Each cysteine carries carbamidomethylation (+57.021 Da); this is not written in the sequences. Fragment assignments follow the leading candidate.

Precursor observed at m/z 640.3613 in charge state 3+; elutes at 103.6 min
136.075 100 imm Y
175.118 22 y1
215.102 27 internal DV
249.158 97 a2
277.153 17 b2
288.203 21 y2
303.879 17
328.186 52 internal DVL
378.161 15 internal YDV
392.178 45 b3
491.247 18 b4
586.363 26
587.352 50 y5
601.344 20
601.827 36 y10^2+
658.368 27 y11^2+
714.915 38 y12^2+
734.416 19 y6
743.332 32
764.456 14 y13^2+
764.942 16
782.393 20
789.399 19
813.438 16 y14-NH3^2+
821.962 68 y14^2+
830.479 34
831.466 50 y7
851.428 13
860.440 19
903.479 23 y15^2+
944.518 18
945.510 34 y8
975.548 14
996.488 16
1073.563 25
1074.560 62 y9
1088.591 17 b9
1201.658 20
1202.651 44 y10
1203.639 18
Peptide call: LYDVLIKENPFGIEIR, very high, 99%
Chemical formula: C90H143N21O25; Calculated monoisotopic mass: 1918.0564 Da; Precursor error: +3.0 ppm; Matched intensity: 74%; Bonds covered: 13 of 15; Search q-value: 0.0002; Source protein: Sucrase-isomaltase, intestinal (Mgam, A0A571BF69); Protein positions: 2845-2860; Residues the ladder does not order: G12-E14

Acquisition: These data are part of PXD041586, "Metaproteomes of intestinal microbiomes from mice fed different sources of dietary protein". Sample details: strain: C57BL/6J; material: feces; treatment: 20% casein protein diet. Proteolysis was carried out with trypsin. Run on Q Exactive HF, fragmented with HCD.